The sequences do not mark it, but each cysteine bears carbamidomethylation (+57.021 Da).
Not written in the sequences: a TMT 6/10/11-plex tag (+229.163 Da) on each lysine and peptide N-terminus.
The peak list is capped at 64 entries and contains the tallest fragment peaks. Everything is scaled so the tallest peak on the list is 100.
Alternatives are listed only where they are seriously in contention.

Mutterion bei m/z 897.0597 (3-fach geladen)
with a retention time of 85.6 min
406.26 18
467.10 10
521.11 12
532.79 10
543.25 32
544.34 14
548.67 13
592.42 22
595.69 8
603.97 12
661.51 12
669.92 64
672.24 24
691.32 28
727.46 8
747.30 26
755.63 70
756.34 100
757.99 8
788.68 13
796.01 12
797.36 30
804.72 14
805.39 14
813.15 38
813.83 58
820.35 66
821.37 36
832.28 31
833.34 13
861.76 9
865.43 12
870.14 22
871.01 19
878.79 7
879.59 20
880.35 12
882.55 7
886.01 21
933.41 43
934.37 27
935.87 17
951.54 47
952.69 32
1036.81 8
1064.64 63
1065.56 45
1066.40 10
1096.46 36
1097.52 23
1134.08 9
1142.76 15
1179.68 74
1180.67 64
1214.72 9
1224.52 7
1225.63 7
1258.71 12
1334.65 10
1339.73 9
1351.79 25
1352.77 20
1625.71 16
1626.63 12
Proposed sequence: YQAVEMLN(+0.98)GDNQYTCEHCAR
Confidence: almost certain
Mods: deamidation on N8
Elemental formula: C108[13C]4H170N31[15N]O39S3
Calculated mass: 2688.1570 Da
Precursor mass error: +0.1 ppm
Intensity explained: 70%
Protein match: Ubiquitin carboxyl-terminal hydrolase 47 (PAPYR_2406, A0ABQ8UQC4)
Location: 581-600
Taxon: Paratrimastix pyriformis
Neutral mass: 2688.157 Da
Peak annotations: 406.26 = y3, 543.25 = y4, 544.34 = y4 isotope, 548.67 = y8^2, 592.42 = b3, 669.92 = y10^2, 672.24 = y5, 691.32 = b4, 727.46 = y11^2, 755.63 = y12^2, 788.68 = b12-H2O^2, 797.36 = b12^2, 813.15 = y13^2, 820.35 = b5, 821.37 = b5 isotope, 832.28 = y6, 833.34 = y6 isotope, 870.14 = y14^2 or b13-H2O^2, 878.79 = b13^2, 933.41 = y7, 934.37 = y7 isotope, 935.87 = y15^2, 951.54 = b6, 952.69 = b6 isotope, 1064.64 = b7, 1065.56 = b7 isotope, 1096.46 = y8, 1097.52 = y8 isotope, 1142.76 = b17^2, 1179.68 = b8, 1180.67 = b8 isotope, 1224.52 = y9, 1351.79 = b10, 1352.77 = b10 isotope, 1625.71 = y13, 1626.63 = y13 isotope

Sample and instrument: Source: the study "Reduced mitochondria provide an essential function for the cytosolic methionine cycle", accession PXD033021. The sample was obtained from Paratrimastix pyriformis. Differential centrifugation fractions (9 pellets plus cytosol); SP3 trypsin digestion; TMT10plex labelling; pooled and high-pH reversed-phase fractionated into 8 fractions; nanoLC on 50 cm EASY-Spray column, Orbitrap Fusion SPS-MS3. Experimental condition: material: cells; tmt channels: differential centrifugation subcellular fractions (LOPIT). Proteins were digested with trypsin. Instrument: Orbitrap Fusion; fragmentation: CID. MS2 resolution: low (0.5 m/z tolerance).